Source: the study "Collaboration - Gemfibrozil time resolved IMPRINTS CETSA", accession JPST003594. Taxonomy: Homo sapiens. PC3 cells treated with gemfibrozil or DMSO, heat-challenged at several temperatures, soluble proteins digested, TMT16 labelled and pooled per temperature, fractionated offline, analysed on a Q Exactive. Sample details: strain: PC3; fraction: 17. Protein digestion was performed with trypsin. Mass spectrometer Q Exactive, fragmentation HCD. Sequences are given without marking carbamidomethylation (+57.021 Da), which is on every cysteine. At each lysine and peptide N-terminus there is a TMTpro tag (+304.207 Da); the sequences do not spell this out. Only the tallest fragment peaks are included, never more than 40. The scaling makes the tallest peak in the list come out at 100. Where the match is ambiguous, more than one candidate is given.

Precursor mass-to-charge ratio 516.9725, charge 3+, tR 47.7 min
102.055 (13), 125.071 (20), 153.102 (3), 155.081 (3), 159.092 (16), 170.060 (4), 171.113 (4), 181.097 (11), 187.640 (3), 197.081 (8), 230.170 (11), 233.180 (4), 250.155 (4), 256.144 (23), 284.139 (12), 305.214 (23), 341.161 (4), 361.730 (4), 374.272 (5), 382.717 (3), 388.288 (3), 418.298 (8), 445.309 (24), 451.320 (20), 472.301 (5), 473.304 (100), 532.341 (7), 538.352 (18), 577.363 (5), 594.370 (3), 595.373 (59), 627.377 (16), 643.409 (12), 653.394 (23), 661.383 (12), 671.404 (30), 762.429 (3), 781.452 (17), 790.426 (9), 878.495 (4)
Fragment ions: 451.320 = y(1) | 538.352 = y(2) | 595.373 = y(3) | 781.452 = y(4) | 473.304 = b(2) | 671.404 = b(4) | 577.363 = y(3)-H2O | 382.717 = y(4)-NH3++ | 653.394 = b(4)-H2O | 374.272 = a(1) | 445.309 = a(2) | 643.409 = a(4) | 256.144 = int. PW-CO | 284.139 = int. PW | 341.161 = int. PWG | 159.092 = imm(W) | 305.214 = cleaved tag
Likeliest peptide: PAPTPWGSK (confidence 0.99)
Modifications: only the fixed ones
Calculated mass: 1547.8957 Da
Mass error: -0.0 ppm
Cleavages seen: 6 of 8
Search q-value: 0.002
Protein match: Actin-related protein 2/3 complex subunit 1B (ARPC1B, O15143)
Position in protein: 180-188
Species: Homo sapiens
Measured neutral mass: 1547.896 Da
Residues whose order the peaks leave open: P1-A2, P3-T4